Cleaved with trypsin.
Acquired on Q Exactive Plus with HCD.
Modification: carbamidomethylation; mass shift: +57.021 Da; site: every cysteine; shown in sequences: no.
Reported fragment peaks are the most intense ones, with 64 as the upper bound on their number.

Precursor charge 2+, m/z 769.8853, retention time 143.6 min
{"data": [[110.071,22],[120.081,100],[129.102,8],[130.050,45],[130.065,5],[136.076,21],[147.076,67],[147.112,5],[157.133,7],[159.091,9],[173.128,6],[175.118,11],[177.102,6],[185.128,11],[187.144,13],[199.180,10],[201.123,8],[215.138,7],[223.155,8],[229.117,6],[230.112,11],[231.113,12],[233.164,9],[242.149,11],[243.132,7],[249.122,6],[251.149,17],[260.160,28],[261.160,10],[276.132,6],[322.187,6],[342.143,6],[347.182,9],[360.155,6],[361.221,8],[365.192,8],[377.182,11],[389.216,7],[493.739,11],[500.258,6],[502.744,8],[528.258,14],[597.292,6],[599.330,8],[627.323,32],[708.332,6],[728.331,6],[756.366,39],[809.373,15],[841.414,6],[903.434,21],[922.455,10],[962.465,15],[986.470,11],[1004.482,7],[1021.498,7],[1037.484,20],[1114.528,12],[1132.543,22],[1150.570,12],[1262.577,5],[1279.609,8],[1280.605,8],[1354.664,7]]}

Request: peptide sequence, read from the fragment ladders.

The precursor appears at m/z 769.8853 with charge 2+; its neutral mass is 1537.756 Da.

For the b series, read from the N-terminus and start from a proton (1.007):
b2 251.149: +250.142 = a gap that could be H + L/I
b3 365.192: +114.043 = N
b4 528.258: +163.066 = Y
b5 627.323: +99.065 = V
b6 756.366: +129.043 = E
b7 903.434: +147.068 = F
b8 1004.482: +101.048 = T
b9 1132.543: +128.061 = Q
b10 1279.609: +147.066 = F
Taking water and the last b ion from MH+ leaves 241.14 = a gap that could be L/I + Q

Partial sequence: <250.142>NYVEFTQF<241.14>.

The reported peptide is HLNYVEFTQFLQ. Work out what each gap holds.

250.142 = HL (calculated 250.143)
241.14 = LQ (calculated 241.143)
Its calculated mass is 1537.757 Da, and the precursor gives 1537.756.

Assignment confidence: 99%
Matched peaks: 110.071 imm(H), 120.081 imm(F), 130.050 y1-NH3, 136.076 imm(Y), 147.076 y1, 201.123 int(VE-CO), 223.155 a2, 229.117 int(VE), 230.112 int(TQ), 231.113 int(FT-H2O), 233.164 int(FL-CO), 242.149 y2-H2O, 243.132 y2-NH3, 249.122 int(FT), 251.149 b2, 260.160 y2, 261.160 int(FL), 276.132 int(QF), 347.182 b3-H2O, 365.192 b3, 377.182 int(NYV), 389.216 y3-H2O, 493.739 b8-H2O++, 500.258 a4, 502.744 b8++, 528.258 b4, 599.330 a5, 627.323 b5, 756.366 b6, 903.434 b7, 986.470 b8-H2O, 1004.482 b8, 1114.528 b9-H2O, 1132.543 b9, 1262.577 b10-NH3, 1279.609 b10, 1280.605 b10 isotope